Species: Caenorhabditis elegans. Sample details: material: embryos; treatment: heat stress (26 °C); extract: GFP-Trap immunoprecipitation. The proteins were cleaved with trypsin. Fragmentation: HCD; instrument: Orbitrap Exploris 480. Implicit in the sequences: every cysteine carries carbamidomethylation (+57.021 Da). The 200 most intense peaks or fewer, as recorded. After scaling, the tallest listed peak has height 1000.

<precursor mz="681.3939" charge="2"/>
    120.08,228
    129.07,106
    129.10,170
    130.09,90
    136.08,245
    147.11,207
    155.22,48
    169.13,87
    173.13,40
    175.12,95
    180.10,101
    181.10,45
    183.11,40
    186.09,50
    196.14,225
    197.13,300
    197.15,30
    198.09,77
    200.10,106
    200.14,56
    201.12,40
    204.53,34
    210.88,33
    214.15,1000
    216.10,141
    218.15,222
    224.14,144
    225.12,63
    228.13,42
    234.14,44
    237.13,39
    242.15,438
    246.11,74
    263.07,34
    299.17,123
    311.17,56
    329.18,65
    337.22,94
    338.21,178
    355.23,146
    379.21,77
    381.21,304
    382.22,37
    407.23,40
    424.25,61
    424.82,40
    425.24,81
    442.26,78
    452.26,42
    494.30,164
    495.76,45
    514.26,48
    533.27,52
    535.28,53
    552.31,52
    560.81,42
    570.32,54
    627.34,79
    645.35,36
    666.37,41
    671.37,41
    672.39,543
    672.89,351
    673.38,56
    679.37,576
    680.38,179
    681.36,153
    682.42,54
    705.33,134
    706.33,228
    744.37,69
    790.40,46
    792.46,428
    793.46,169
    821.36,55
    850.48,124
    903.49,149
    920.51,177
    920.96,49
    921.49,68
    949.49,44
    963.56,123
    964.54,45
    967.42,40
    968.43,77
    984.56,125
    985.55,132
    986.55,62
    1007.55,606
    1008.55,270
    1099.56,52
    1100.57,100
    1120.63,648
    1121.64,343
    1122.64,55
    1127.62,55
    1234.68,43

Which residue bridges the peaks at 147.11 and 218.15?
Here the gap is 71.04, a match for alanine (A) with its residue mass of 71.04.

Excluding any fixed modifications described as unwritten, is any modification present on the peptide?
No, nothing to report.

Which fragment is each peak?
147.11 y1
218.15 y2
381.21 y3
679.37 y6
792.46 y7
920.51 y8
1007.55 y9
1120.63 y10
560.81 y10²⁺
242.15 b2
355.23 b3
442.26 b4
570.32 b5
129.10 y1-H2O
130.09 y1-NH3
200.14 y2-H2O
201.12 y2-NH3
903.49 y8-NH3
495.76 y9-NH3²⁺
224.14 b2-H2O
225.12 b2-NH3
337.22 b3-H2O
338.21 b3-NH3
424.25 b4-H2O
425.24 b4-NH3
552.31 b5-H2O
850.48 b8-H2O
963.56 b9-H2O
964.54 b9-NH3
214.15 a2
672.39 precursor-H2O²⁺
186.09 int(GQ)
198.09 int(SQ-H2O)
216.10 int(SQ)
299.17 int(QIG)
311.17 int(LSQ-H2O)
329.18 int(LSQ)
136.08 imm. Y
382.22 y3 isotope
672.89 precursor-H2O²⁺ isotope
673.38 precursor-H2O²⁺ 2nd isotope
680.38 y6 isotope
793.46 y7 isotope
1008.55 y9 isotope
1121.64 y10 isotope
1122.64 y10 2nd isotope

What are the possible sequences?
QILSQIGQIYAK [secure, 99%]